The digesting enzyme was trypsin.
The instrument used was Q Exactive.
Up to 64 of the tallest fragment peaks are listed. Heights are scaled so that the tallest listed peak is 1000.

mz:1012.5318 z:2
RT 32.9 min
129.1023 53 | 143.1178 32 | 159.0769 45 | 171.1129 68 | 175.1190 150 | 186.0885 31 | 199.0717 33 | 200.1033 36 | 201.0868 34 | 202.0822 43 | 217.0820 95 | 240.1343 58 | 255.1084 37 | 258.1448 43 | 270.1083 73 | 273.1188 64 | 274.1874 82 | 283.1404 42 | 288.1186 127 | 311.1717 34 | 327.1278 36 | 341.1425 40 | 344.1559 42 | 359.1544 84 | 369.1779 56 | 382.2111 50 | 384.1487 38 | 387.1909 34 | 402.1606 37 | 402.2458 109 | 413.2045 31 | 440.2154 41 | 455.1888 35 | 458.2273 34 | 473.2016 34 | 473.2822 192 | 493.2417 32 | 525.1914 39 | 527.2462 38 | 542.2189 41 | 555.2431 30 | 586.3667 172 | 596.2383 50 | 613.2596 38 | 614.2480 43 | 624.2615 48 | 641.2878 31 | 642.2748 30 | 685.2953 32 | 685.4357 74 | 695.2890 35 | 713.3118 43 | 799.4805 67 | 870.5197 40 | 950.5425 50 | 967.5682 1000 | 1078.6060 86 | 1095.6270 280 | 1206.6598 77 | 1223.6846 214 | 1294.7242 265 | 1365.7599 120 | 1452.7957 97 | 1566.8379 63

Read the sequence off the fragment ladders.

Given a precursor m/z of 1012.5318 and a charge of 2+, the neutral mass equals 2023.049 Da.

Stepping through the y ions from the C-terminus, beginning from water plus a proton (19.018):
y1 175.1190: +156.1012 = R
y2 274.1874: +99.0684 = V
y3 402.2458: +128.0584 = Q
y4 473.2822: +71.0364 = A
y5 586.3667: +113.0845 = L/I
y6 685.4357: +99.0690 = V
y7 799.4805: +114.0448 = N
y8 870.5197: +71.0392 = A
y9 967.5682: +97.0485 = P
y10 1095.6270: +128.0588 = Q
y11 1223.6846: +128.0576 = Q
y12 1294.7242: +71.0396 = A
y13 1365.7599: +71.0357 = A
y14 1452.7957: +87.0358 = S
y15 1566.8379: +114.0422 = N
MH+ exceeds the last y ion by 457.22, corresponding to a gap, left open

b series read N-terminus first; origin at a proton (1.007):
b2 171.1129: +170.1056 = possibly A + V, or G + L/I (order not shown)
b3 258.1448: +87.0319 = S
b4 387.1909: +129.0461 = E
b5 458.2273: +71.0364 = A

Putting the steps together: [gap 170.1056]SEANSAAQQPANVLAQVR. This is not a full sequence. Any L could be I.

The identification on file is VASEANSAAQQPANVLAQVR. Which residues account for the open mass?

Gap 170.1056 -> VA (170.106)
The whole peptide comes to 2023.045 Da, against 2023.049 measured.

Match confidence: almost certain
Interpreted peaks: y9 = 967.5682 | y10 = 1095.6270 | y12 = 1294.7242 | y11 = 1223.6846 | y4 = 473.2822 | y5 = 586.3667 | y1 = 175.1190 | ASE internal = 288.1186 | y13 = 1365.7599 | y3 = 402.2458 | y14 = 1452.7957 | SE internal = 217.0820 | y10-NH3 = 1078.6060 | ASEA internal = 359.1544 | y2 = 274.1874 | y11-NH3 = 1206.6598 | y6 = 685.4357 | ASE-H2O internal = 270.1083 | b2 = 171.1129 | y7 = 799.4805 | ANS internal = 273.1188 | y15 = 1566.8379 | b3-H2O = 240.1343 | b4-H2O = 369.1779 | y9-NH3 = 950.5425 | PANV internal = 382.2111 | AS internal = 159.0769 | b8-NH3 = 713.3118 | b3 = 258.1448 | NS internal = 202.0822 | PAN internal = 283.1404 | ANSA internal = 344.1559 | b5-H2O = 440.2154 | y8 = 870.5197 | SEAN internal = 402.1606 | ANS-H2O internal = 255.1084 | AQ internal = 200.1033 | b5 = 458.2273 | b4 = 387.1909 | EA internal = 201.0868 | SE-H2O internal = 199.0717 | a2 = 143.1178 | b7-H2O = 641.2878 | AN internal = 186.0885 | b6-NH3 = 555.2431 | b7-NH3 = 642.2748